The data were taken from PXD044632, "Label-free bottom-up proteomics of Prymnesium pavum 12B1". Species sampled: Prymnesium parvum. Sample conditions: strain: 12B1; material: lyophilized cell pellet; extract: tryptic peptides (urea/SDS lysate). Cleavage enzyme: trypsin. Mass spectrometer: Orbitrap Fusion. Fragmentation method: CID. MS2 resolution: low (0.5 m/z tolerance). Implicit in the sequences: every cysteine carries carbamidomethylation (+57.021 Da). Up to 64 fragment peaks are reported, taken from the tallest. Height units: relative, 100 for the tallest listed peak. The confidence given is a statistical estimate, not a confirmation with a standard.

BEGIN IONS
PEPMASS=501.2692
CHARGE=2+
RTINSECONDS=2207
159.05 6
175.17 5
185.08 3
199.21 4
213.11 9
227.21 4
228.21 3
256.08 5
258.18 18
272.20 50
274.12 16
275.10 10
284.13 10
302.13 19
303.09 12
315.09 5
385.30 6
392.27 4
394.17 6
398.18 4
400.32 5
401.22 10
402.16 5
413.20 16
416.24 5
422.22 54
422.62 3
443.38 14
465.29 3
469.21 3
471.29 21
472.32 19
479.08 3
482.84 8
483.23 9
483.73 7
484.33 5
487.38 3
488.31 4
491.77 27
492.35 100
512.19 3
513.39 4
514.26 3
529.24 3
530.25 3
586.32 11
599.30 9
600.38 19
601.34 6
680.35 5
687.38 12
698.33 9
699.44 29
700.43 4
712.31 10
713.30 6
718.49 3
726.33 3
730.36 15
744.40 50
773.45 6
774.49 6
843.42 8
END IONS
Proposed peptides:
* SAVGTNSLPR - 99%
Modified residues: none | Molecular formula: C41H72N14O15 | Calculated monoisotopic mass: 1000.5302 Da | Intensity explained: 55% | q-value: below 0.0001 | Protein's organism: Prymnesium parvum | Observed mass: 1000.524 Da | Stretches of unproven order: S1-A2
Matched peaks: 492.35: precursor-H2O(2+) | 422.22: y8(2+) | 272.20: y2 | 744.40: y7 | 472.32: y4 | 258.18: b3 | 413.20: y8-H2O(2+) | 730.36: b8 | 687.38: y6 | 586.32: y5 | 712.31: b8-H2O | 599.30: b7-H2O | 843.42: y8 | 385.30: y3 | 159.05: b2 | 315.09: b4 | 416.24: b5 | 175.17: y1 | 398.18: b5-H2O | 530.25: b6 | 512.19: b6-H2O | 726.33: y7-H2O